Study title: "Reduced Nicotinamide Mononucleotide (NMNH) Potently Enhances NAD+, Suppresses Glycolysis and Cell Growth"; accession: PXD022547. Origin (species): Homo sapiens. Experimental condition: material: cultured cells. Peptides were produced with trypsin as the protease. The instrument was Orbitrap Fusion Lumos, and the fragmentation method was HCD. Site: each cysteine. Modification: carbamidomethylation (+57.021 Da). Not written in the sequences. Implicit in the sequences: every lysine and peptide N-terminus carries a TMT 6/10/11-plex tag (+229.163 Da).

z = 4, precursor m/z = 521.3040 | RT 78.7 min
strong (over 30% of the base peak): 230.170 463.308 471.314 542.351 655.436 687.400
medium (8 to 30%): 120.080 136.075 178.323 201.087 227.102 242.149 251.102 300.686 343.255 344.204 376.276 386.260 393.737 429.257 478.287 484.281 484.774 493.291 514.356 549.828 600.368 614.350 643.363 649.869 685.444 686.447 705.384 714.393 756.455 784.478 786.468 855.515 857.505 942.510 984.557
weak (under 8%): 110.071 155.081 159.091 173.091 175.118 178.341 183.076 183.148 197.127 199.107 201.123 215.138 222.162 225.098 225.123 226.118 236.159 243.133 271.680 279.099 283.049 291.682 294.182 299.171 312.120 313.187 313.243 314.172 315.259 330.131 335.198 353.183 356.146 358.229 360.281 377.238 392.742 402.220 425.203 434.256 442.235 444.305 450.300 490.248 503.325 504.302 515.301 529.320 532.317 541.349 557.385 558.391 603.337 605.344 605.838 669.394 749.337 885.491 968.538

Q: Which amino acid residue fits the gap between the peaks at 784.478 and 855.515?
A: A gap of 71.037 fits alanine (A), residue mass 71.037.

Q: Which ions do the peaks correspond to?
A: 376.28 y1, 463.31 y2, 600.37 y3, 300.69 y3++, 687.40 y4, 344.20 y4++, 786.47 y5, 393.74 y5++, 857.51 y6, 429.26 y6++, 549.83 y8++, 614.35 y9++, 649.87 y10++, 714.39 y11++, 343.26 b1, 471.31 b2, 542.35 b3, 655.44 b4, 784.48 b5, 855.52 b6, 984.56 b7, 291.68 y3-H2O++, 669.39 y4-H2O, 335.20 y4-H2O++, 968.54 y7-NH3, 484.28 y7-H2O++, 484.77 y7-NH3++, 605.34 y9-H2O++, 605.84 y9-NH3++, 705.38 y11-H2O++, 315.26 a1, 514.36 a3, 173.09 EA-CO internal, 183.08 EA-H2O internal, 201.09 EA internal, 215.14 LE-CO internal, 225.10 SH internal, 225.12 LE-H2O internal, 242.15 LQ internal, 243.13 LE internal, 299.17 QAV internal, 312.12 EAE-H2O internal, 313.19 QAL internal, 314.17 ALE internal, 330.13 EAE internal, 110.07 immonium H, 230.17 whole tag

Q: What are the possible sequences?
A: IQALEAELQAVSHSK
Reliability: 0.99

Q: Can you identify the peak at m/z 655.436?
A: mz=655.436; ion=b4; description=the first 4 residues (IQAL), charge 1+

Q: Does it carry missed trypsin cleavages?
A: Count: 0.